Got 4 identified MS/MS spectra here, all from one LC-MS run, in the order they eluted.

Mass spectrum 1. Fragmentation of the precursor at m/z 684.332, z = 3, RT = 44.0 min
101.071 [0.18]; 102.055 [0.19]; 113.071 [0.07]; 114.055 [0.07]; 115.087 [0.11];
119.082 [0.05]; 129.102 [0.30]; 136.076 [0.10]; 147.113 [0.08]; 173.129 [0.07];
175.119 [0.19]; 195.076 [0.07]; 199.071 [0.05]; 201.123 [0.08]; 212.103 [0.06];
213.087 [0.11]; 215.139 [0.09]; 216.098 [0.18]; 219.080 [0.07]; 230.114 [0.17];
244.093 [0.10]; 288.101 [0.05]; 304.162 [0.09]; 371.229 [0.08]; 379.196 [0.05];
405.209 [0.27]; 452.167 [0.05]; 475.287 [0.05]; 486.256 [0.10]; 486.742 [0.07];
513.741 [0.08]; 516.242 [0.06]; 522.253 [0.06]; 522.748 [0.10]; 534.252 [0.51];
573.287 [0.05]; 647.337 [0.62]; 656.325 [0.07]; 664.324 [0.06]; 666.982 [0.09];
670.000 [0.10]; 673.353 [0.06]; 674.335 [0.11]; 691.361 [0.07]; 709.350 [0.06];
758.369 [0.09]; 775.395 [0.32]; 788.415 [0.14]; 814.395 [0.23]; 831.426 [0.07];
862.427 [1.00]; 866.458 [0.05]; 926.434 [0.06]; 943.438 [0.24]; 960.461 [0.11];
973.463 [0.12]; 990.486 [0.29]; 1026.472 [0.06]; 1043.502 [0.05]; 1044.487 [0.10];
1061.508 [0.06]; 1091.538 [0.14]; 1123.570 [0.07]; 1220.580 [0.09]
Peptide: KLEDSTR[+0.9840]ETQSQLETER 99%
Peak labels:
101.071 [0.18] (Imm-Q); 102.055 [0.19] (Imm-E); 113.071 [0.07] (unassigned); 114.055 [0.07] (unassigned); 115.087 [0.11] (unassigned);
119.082 [0.05] (unassigned); 129.102 [0.30] (unassigned); 136.076 [0.10] (unassigned); 147.113 [0.08] (unassigned); 173.129 [0.07] (unassigned);
175.119 [0.19] (y1); 195.076 [0.07] (unassigned); 199.071 [0.05] (unassigned); 201.123 [0.08] (unassigned); 212.103 [0.06] (int(TQ-H2O));
213.087 [0.11] (unassigned); 215.139 [0.09] (unassigned); 216.098 [0.18] (int(QS)); 219.080 [0.07] (unassigned); 230.114 [0.17] (int(TQ));
244.093 [0.10] (unassigned); 288.101 [0.05] (unassigned); 304.162 [0.09] (y2); 371.229 [0.08] (b3); 379.196 [0.05] (y6-H2O++);
405.209 [0.27] (y3); 452.167 [0.05] (unassigned); 475.287 [0.05] (unassigned); 486.256 [0.10] (b4); 486.742 [0.07] (y8-H2O++);
513.741 [0.08] (unassigned); 516.242 [0.06] (y4-H2O); 522.253 [0.06] (b9-H2O++); 522.748 [0.10] (b9-NH3++); 534.252 [0.51] (y4);
573.287 [0.05] (b5); 647.337 [0.62] (y5); 656.325 [0.07] (b6-H2O); 664.324 [0.06] (unassigned); 666.982 [0.09] (unassigned);
670.000 [0.10] (unassigned); 673.353 [0.06] (unassigned); 674.335 [0.11] (b6); 691.361 [0.07] (unassigned); 709.350 [0.06] (unassigned);
758.369 [0.09] (y6-NH3); 775.395 [0.32] (y6); 788.415 [0.14] (unassigned); 814.395 [0.23] (b7-NH3); 831.426 [0.07] (b7);
862.427 [1.00] (y7); 866.458 [0.05] (unassigned); 926.434 [0.06] (unassigned); 943.438 [0.24] (b8-NH3); 960.461 [0.11] (b8);
973.463 [0.12] (y8-NH3); 990.486 [0.29] (y8); 1026.472 [0.06] (unassigned); 1043.502 [0.05] (b9-H2O); 1044.487 [0.10] (b9-NH3);
1061.508 [0.06] (b9); 1091.538 [0.14] (y9); 1123.570 [0.07] (unassigned); 1220.580 [0.09] (y10)

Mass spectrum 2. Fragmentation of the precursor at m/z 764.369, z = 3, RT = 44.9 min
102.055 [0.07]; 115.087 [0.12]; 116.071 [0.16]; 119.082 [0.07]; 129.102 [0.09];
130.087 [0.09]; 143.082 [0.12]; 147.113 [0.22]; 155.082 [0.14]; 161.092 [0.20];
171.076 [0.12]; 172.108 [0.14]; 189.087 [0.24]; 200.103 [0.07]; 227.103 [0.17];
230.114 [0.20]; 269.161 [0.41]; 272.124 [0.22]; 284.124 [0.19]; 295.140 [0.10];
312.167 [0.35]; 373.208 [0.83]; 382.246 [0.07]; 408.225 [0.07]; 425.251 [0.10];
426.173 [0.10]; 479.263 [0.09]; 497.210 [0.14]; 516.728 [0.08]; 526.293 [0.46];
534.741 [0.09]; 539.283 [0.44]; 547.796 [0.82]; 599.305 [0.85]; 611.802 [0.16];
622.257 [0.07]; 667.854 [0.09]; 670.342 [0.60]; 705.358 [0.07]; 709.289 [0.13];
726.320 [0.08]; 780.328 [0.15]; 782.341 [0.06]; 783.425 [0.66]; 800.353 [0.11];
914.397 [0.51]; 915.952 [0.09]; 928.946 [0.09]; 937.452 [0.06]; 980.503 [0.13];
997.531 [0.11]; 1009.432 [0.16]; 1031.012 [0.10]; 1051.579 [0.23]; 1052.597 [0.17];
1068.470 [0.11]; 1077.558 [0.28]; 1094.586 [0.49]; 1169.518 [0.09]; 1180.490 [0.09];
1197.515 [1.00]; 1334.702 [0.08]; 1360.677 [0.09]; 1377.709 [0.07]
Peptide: STTQASSHNPGEPGR[+0.9840]LAPEPEK 99%
Peak labels:
102.055 [0.07] (Imm-E); 115.087 [0.12] (unassigned); 116.071 [0.16] (unassigned); 119.082 [0.07] (unassigned); 129.102 [0.09] (y1-H2O);
130.087 [0.09] (y1-NH3); 143.082 [0.12] (unassigned); 147.113 [0.22] (y1); 155.082 [0.14] (int(PG)); 161.092 [0.20] (a2);
171.076 [0.12] (b2-H2O); 172.108 [0.14] (int(QA-CO)); 189.087 [0.24] (b2); 200.103 [0.07] (int(QA)); 227.103 [0.17] (int(EP));
230.114 [0.20] (int(TQ)); 269.161 [0.41] (unassigned); 272.124 [0.22] (b3-H2O); 284.124 [0.19] (int(PGE)); 295.140 [0.10] (unassigned);
312.167 [0.35] (int(PGR[+0.9840])); 373.208 [0.83] (y3); 382.246 [0.07] (unassigned); 408.225 [0.07] (unassigned); 425.251 [0.10] (int(PGR[+0.9840]L));
426.173 [0.10] (int(SSHN)); 479.263 [0.09] (unassigned); 497.210 [0.14] (unassigned); 516.728 [0.08] (unassigned); 526.293 [0.46] (unassigned);
534.741 [0.09] (b11++); 539.283 [0.44] (y10-NH3++); 547.796 [0.82] (y10++); 599.305 [0.85] (y5); 611.802 [0.16] (unassigned);
622.257 [0.07] (unassigned); 667.854 [0.09] (unassigned); 670.342 [0.60] (y6); 705.358 [0.07] (unassigned); 709.289 [0.13] (unassigned);
726.320 [0.08] (unassigned); 780.328 [0.15] (unassigned); 782.341 [0.06] (b8-H2O); 783.425 [0.66] (y7); 800.353 [0.11] (b8);
914.397 [0.51] (b9); 915.952 [0.09] (unassigned); 928.946 [0.09] (y18-NH3++); 937.452 [0.06] (y18++); 980.503 [0.13] (y9-NH3);
997.531 [0.11] (y9); 1009.432 [0.16] (unassigned); 1031.012 [0.10] (unassigned); 1051.579 [0.23] (unassigned); 1052.597 [0.17] (unassigned);
1068.470 [0.11] (b11); 1077.558 [0.28] (y10-NH3); 1094.586 [0.49] (y10); 1169.518 [0.09] (a12); 1180.490 [0.09] (b12-NH3);
1197.515 [1.00] (b12); 1334.702 [0.08] (unassigned); 1360.677 [0.09] (y13-NH3); 1377.709 [0.07] (y13)

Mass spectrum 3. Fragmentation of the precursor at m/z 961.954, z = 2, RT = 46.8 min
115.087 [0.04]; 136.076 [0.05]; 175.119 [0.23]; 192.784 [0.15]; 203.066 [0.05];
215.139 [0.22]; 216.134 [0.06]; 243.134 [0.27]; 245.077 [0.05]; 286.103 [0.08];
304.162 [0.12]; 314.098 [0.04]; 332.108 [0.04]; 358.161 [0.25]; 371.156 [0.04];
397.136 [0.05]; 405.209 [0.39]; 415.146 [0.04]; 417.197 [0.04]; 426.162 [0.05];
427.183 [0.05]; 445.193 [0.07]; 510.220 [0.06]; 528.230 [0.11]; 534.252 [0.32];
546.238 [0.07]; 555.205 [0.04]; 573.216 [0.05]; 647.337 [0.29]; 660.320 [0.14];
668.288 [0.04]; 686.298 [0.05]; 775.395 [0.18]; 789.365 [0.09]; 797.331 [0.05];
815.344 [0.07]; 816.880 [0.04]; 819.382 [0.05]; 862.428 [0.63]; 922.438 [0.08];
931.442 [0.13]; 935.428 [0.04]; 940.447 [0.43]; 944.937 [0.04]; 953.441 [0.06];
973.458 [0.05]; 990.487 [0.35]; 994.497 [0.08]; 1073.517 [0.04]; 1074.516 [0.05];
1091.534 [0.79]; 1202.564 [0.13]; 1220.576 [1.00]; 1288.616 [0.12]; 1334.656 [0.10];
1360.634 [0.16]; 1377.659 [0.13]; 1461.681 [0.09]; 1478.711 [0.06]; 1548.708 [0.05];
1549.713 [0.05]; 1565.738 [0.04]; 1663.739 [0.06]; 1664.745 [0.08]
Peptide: LEDSTR[+0.9840]ETQSQLETER 99%
Peak labels:
115.087 [0.04] (unassigned); 136.076 [0.05] (unassigned); 175.119 [0.23] (y1); 192.784 [0.15] (unassigned); 203.066 [0.05] (int(DS));
215.139 [0.22] (a2); 216.134 [0.06] (unassigned); 243.134 [0.27] (b2); 245.077 [0.05] (int(ED)); 286.103 [0.08] (unassigned);
304.162 [0.12] (y2); 314.098 [0.04] (int(EDS-H2O)); 332.108 [0.04] (int(EDS)); 358.161 [0.25] (b3); 371.156 [0.04] (unassigned);
397.136 [0.05] (unassigned); 405.209 [0.39] (y3); 415.146 [0.04] (unassigned); 417.197 [0.04] (a4); 426.162 [0.05] (unassigned);
427.183 [0.05] (b4-H2O); 445.193 [0.07] (b4); 510.220 [0.06] (unassigned); 528.230 [0.11] (b5-H2O); 534.252 [0.32] (y4);
546.238 [0.07] (b5); 555.205 [0.04] (unassigned); 573.216 [0.05] (unassigned); 647.337 [0.29] (y5); 660.320 [0.14] (unassigned);
668.288 [0.04] (unassigned); 686.298 [0.05] (b6-NH3); 775.395 [0.18] (y6); 789.365 [0.09] (unassigned); 797.331 [0.05] (unassigned);
815.344 [0.07] (b7-NH3); 816.880 [0.04] (unassigned); 819.382 [0.05] (unassigned); 862.428 [0.63] (y7); 922.438 [0.08] (unassigned);
931.442 [0.13] (unassigned); 935.428 [0.04] (unassigned); 940.447 [0.43] (unassigned); 944.937 [0.04] (unassigned); 953.441 [0.06] (parent-NH3++);
973.458 [0.05] (y8-NH3); 990.487 [0.35] (y8); 994.497 [0.08] (unassigned); 1073.517 [0.04] (y9-H2O); 1074.516 [0.05] (y9-NH3);
1091.534 [0.79] (y9); 1202.564 [0.13] (y10-H2O); 1220.576 [1.00] (y10); 1288.616 [0.12] (unassigned); 1334.656 [0.10] (unassigned);
1360.634 [0.16] (y11-NH3); 1377.659 [0.13] (y11); 1461.681 [0.09] (y12-NH3); 1478.711 [0.06] (y12); 1548.708 [0.05] (y13-NH3);
1549.713 [0.05] (y13-NH3 13C); 1565.738 [0.04] (y13); 1663.739 [0.06] (y14-NH3); 1664.745 [0.08] (y14-NH3 13C)

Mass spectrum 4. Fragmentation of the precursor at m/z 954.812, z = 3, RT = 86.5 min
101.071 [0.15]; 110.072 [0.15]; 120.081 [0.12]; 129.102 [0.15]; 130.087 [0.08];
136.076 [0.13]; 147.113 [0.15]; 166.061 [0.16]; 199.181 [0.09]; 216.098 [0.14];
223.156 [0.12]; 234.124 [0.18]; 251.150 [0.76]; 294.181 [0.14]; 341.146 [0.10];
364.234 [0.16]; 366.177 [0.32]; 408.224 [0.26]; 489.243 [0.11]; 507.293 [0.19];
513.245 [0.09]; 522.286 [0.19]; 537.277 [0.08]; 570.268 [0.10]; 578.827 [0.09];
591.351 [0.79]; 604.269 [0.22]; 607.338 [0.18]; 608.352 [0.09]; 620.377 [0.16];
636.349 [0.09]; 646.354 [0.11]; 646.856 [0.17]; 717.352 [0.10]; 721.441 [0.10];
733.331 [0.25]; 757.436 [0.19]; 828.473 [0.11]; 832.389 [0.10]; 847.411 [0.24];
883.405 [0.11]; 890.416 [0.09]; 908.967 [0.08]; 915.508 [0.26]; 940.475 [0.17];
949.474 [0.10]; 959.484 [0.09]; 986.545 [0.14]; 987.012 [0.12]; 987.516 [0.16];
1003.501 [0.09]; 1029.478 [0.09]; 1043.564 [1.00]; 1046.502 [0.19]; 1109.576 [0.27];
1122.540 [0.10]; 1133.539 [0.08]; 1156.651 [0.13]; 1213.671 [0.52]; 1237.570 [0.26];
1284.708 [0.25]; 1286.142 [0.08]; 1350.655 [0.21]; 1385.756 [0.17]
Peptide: LHDFGYR[+0.9840]GVSSQETAGIGASAHLVNFK 99%
Peak labels:
101.071 [0.15] (Imm-Q); 110.072 [0.15] (Imm-H); 120.081 [0.12] (Imm-F); 129.102 [0.15] (y1-H2O); 130.087 [0.08] (y1-NH3);
136.076 [0.13] (Imm-Y); 147.113 [0.15] (y1); 166.061 [0.16] (unassigned); 199.181 [0.09] (unassigned); 216.098 [0.14] (int(SQ));
223.156 [0.12] (a2); 234.124 [0.18] (unassigned); 251.150 [0.76] (b2); 294.181 [0.14] (y2); 341.146 [0.10] (unassigned);
364.234 [0.16] (unassigned); 366.177 [0.32] (b3); 408.224 [0.26] (y3); 489.243 [0.11] (unassigned); 507.293 [0.19] (y4);
513.245 [0.09] (b4); 522.286 [0.19] (y10++); 537.277 [0.08] (unassigned); 570.268 [0.10] (b5); 578.827 [0.09] (y11++);
591.351 [0.79] (unassigned); 604.269 [0.22] (unassigned); 607.338 [0.18] (y12++); 608.352 [0.09] (unassigned); 620.377 [0.16] (y5);
636.349 [0.09] (unassigned); 646.354 [0.11] (unassigned); 646.856 [0.17] (unassigned); 717.352 [0.10] (unassigned); 721.441 [0.10] (unassigned);
733.331 [0.25] (b6); 757.436 [0.19] (y6); 828.473 [0.11] (y7); 832.389 [0.10] (unassigned); 847.411 [0.24] (unassigned);
883.405 [0.11] (unassigned); 890.416 [0.09] (b7); 908.967 [0.08] (y18++); 915.508 [0.26] (y8); 940.475 [0.17] (unassigned);
949.474 [0.10] (unassigned); 959.484 [0.09] (unassigned); 986.545 [0.14] (y9); 987.012 [0.12] (y20++); 987.516 [0.16] (y20++ 13C);
1003.501 [0.09] (unassigned); 1029.478 [0.09] (b9-NH3); 1043.564 [1.00] (y10); 1046.502 [0.19] (b9); 1109.576 [0.27] (unassigned);
1122.540 [0.10] (unassigned); 1133.539 [0.08] (b10); 1156.651 [0.13] (y11); 1213.671 [0.52] (y12); 1237.570 [0.26] (unassigned);
1284.708 [0.25] (y13); 1286.142 [0.08] (unassigned); 1350.655 [0.21] (unassigned); 1385.756 [0.17] (y14)

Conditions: Biological source: Homo sapiens. The sample: material: saliva; clinical group: healthy; fraction: 4. The protein sample was treated with trypsin for digestion. Frag. method: HCD.